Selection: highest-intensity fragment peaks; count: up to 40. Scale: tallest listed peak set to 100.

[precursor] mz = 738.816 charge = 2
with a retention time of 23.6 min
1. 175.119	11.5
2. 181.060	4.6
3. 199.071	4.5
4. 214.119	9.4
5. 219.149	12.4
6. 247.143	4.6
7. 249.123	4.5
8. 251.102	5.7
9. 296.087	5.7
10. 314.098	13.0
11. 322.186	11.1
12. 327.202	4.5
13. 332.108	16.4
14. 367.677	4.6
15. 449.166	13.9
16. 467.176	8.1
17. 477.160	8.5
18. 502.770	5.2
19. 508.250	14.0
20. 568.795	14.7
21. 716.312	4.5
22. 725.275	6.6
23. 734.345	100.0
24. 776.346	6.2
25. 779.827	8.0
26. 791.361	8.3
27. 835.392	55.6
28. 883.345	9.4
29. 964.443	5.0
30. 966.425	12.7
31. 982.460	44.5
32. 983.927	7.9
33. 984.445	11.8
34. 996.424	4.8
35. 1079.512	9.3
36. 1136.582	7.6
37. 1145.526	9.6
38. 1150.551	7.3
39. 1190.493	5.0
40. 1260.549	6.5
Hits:
1. ESDYFTPQ(deam)GEFR: 99%
Modifications: deamidation on Q8
Share of listed intensity explained: 62%
Protein match: Dolichyl-diphosphooligosaccharide--protein glycosyltransferase subunit STT3B (STT3B, Q8TCJ2)
Location: 692-703
Organism: Homo sapiens
Neutral mass: 1475.617 Da
Peak labels: y(1) 175.119 | y(2) 322.186 | y(4) 508.250 | y(6) 734.345 | y(6)^2 367.677 | y(7) 835.392 | y(8) 982.460 | y(9) 1145.526 | y(10) 1260.549 | b(3) 332.108 | y(8)-H2O 964.443 | b(2)-H2O 199.071 | b(3)-H2O 314.098 | b(4)-H2O 477.160 | b(6)-H2O 725.275 | FT internal 249.123

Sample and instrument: organism=Homo sapiens. Proteolysis was carried out with trypsin. The peptide ions were fragmented by HCD.